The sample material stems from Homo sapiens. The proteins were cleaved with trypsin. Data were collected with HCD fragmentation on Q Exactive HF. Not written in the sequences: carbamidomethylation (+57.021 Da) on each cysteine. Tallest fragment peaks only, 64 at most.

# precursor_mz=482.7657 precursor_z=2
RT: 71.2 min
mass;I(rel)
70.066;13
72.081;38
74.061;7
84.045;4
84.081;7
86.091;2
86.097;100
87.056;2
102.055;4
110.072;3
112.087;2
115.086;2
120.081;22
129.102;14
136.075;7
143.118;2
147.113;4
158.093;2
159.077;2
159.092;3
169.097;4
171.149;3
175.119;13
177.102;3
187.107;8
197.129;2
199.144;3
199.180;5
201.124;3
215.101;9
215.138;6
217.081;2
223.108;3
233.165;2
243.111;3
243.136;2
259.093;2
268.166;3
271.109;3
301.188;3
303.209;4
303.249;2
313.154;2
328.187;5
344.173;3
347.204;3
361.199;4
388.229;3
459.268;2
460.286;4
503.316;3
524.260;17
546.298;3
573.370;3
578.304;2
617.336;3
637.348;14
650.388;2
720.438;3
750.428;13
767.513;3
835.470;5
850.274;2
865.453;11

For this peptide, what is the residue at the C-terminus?
It is arginine (R).

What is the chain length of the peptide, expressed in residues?
Residues: 7.

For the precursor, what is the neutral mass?
From (m/z − 1.00728) × 2 we get 963.517 Da.

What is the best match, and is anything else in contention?
VDLLYWR - near certain, 99%

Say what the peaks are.
72.081 = immonium V, 86.097 = immonium L/I, 112.087 = immonium R-NH3, 136.075 = immonium Y, 158.093 = y1-NH3, 159.092 = immonium W, 175.119 = y1, 187.107 = a2, 215.101 = b2, 328.187 = b3, 344.173 = y2-NH3, 361.199 = y2, 524.260 = y3, 637.348 = y4, 750.428 = y5, 865.453 = y6

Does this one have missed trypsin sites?
Count: 0.

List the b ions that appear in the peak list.
b2 and b3.

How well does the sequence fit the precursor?
The error is -1.0 ppm relative to the theoretical m/z of 482.7662.